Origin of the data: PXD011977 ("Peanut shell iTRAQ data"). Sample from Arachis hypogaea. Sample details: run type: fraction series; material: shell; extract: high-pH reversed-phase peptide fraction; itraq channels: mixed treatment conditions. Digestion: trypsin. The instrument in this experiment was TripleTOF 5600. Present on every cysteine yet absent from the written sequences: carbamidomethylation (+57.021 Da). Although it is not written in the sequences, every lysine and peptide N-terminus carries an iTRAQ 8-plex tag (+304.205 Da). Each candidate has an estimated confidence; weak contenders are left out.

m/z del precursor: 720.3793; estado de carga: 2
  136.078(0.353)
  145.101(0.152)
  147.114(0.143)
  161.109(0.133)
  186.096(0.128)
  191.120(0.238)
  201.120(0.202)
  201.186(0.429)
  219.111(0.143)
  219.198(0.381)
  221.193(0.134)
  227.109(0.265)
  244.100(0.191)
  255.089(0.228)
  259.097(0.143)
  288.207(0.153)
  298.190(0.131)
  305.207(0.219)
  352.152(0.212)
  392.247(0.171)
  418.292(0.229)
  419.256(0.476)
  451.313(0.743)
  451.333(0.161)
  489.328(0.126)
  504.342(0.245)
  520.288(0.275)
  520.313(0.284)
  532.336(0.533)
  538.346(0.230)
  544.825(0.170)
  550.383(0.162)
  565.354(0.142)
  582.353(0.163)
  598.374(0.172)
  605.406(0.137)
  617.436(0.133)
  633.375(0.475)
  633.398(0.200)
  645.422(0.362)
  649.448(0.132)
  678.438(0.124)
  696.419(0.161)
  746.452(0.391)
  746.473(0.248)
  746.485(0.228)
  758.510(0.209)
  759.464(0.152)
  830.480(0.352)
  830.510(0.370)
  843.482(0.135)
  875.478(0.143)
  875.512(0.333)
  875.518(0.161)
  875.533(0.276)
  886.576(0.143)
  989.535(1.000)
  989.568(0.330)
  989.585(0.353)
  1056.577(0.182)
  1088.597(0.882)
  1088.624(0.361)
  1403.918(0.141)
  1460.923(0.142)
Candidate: SQLLENVFAD
How sure: 80%
Peak labels: y3 352.15, b1 392.25, b2 520.31, b3 633.40, b4 746.47, b5 875.51, b6 989.57, b7 1088.62